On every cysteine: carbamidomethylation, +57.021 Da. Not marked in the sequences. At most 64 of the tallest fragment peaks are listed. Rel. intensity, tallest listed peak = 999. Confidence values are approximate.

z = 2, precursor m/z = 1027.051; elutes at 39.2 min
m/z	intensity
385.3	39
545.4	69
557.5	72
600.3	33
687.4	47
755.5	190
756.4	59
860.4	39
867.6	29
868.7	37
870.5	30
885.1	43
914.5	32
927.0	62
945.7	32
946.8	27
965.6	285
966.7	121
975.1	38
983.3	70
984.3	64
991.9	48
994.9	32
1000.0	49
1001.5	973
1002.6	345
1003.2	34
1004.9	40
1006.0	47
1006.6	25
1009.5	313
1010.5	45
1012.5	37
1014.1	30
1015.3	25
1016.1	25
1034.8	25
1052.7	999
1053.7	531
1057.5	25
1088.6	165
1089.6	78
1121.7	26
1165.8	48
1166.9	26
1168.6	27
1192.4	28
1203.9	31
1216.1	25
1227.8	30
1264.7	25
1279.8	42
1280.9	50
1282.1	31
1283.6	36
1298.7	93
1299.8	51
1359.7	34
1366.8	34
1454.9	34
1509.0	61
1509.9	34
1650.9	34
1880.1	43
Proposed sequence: [+42.0106]-TGALSQSSNISPLPLAADLR
How sure: high
Modified residues: acetylation on the N-terminus | Elemental formula: C88H149N25O31 | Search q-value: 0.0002 | Measured neutral mass: 2052.087 Da | Order not fixed by the main ion series: T1-G2, A3-Q6, P14-L15, A16-R20
Peak annotations:
* 1052.7 = y10
* 1001.5 = b10
* 1053.7 = y10 isotope
* 1002.6 = b10 isotope
* 965.6 = y9
* 755.5 = y7
* 1088.6 = b11
* 966.7 = y9 isotope
* 1298.7 = b13
* 1089.6 = b11 isotope
* 545.4 = y5
* 927.0 = y18 2+
* 1299.8 = b13 isotope
* 1165.8 = y11
* 687.4 = b7
* 1279.8 = y12
* 860.4 = a9
* 868.7 = y8
* 1366.8 = y13
* 600.3 = b6
* 870.5 = b9-H2O
* 1168.6 = b12-NH3
* 1166.9 = y11 isotope
* 1034.8 = y10-H2O

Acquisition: The sample derives from Mycobacterium tuberculosis variant bovis BCG. Sample details: strain: BCG; material: membrane vesicles; extract: SDS-PAGE in-gel tryptic digest. Enzyme used for proteolysis: trypsin. The data come from LTQ Orbitrap Velos Pro. MS2 resolution: low (0.5 m/z tolerance).